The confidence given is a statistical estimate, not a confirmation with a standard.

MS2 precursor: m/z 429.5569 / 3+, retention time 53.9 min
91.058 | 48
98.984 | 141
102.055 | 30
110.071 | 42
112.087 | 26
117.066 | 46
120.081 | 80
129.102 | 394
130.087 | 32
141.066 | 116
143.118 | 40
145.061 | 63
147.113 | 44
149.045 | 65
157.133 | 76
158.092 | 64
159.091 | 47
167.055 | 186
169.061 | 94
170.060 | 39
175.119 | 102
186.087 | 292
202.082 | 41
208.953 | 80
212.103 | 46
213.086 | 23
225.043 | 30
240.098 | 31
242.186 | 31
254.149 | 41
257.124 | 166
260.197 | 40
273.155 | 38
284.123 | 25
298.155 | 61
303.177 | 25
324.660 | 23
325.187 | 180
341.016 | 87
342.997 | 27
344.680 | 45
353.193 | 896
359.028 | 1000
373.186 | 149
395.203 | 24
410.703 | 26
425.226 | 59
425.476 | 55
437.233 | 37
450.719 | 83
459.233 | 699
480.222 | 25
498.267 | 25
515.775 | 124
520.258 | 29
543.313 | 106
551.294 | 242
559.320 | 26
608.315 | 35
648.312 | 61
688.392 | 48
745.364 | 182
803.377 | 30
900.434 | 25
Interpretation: ANAIPDGPRGYR
Confidence in the match: very strong, 99%
Modified residues: none
Elemental formula: C55H87N19O17
Precursor error: -3.0 ppm
Cleavages seen: 8 of 11
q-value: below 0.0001
Measured neutral mass: 1285.649 Da
Stretches of unproven order: G7-R9, G10-Y11
Explained peaks:
175.119  y(1)
395.203  y(3)
353.193  y(6)^2
410.703  y(7)^2
459.233  y(8)^2
515.775  y(9)^2
608.315  y(11)^2
186.087  b(2)
257.124  b(3)
344.680  y(6)-NH3^2
803.377  y(7)-NH3
900.434  y(8)-NH3
450.719  y(8)-NH3^2
169.061  b(2)-NH3
240.098  b(3)-NH3
158.092  a(2)
213.086  int. PD
112.087  imm R-NH3

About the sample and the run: Species listed for the study: Homo sapiens and Mus musculus. Proteins were cut into peptides with trypsin. Spectra were acquired on Q Exactive.